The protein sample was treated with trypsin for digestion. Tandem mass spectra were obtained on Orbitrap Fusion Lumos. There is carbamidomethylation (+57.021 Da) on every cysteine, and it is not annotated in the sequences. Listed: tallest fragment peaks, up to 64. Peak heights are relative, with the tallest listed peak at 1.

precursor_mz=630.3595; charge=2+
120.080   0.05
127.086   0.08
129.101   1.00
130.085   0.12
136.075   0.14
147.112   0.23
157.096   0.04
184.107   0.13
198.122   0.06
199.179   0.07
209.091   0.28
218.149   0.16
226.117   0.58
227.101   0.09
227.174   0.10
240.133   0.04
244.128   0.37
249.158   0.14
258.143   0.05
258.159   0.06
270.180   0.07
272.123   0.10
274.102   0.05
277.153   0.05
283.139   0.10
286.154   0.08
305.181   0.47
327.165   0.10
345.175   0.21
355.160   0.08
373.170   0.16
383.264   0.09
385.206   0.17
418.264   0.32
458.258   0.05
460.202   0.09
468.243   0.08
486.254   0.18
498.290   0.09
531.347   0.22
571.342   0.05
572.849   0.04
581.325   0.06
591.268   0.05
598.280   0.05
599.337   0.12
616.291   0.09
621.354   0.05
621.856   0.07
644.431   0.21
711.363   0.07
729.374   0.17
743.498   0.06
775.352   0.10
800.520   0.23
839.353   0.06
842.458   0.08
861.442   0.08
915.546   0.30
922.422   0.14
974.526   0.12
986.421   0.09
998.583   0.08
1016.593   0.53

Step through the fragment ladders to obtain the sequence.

The 2+ precursor ion, m/z 630.3595, has neutral mass 1258.704 Da.

y fragments, read from the C-terminus, starting with one water and one proton (19.018):
y1 147.112: +128.094 = K
y2 218.149: +71.037 = A
y3 305.181: +87.032 = S
y4 418.264: +113.083 = L/I
y5 531.347: +113.083 = L/I
y6 644.431: +113.084 = L/I
y7 743.498: +99.067 = V
y8 800.520: +57.022 = G
y9 915.546: +115.026 = D
y10 1016.593: +101.047 = T
Spacing between the final y ion and MH+: 243.12 = a mass that would fit D + K, or G + W, or R + S

b ions read from the N-terminal end; the starting point is a proton (1.007):
b2 244.128: +243.121 = a mass that would fit D + K, or G + W, or R + S
b3 345.175: +101.047 = T
b4 460.202: +115.027 = D
b 616.291: +156.089 = a mass that would fit R, or G + V
b 729.374: +113.083 = L/I
b 842.458: +113.084 = L/I

The steps fix <243.121>TDGVLLLSAK, where a mass stands for residues that they leave open. Read L as L or I.

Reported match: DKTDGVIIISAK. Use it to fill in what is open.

DK weighs 243.122, for the gap of 243.121.
The whole peptide comes to 1258.713 Da, against 1258.704 measured.

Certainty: 99%
Fragment matches: 147.112 y1, 218.149 y2, 305.181 y3, 418.264 y4, 531.347 y5, 644.431 y6, 743.498 y7, 800.520 y8, 915.546 y9, 1016.593 y10, 572.849 y11++, 244.128 b2, 345.175 b3, 460.202 b4, 616.291 b6, 729.374 b7, 842.458 b8, 129.101 y1-H2O, 130.085 y1-NH3, 998.583 y10-H2O, 226.117 b2-H2O, 227.101 b2-NH3, 327.165 b3-H2O, 598.280 b6-H2O, 711.363 b7-H2O, 621.354 p-H2O++, 157.096 internal GV, 199.179 internal II-CO, 227.174 internal II, 270.180 internal GVI, 272.123 internal DGV, 274.102 internal TDG, 373.170 internal TDGV, 383.264 internal GVII, 385.206 internal DGVI, 621.856 p-H2O++ isotope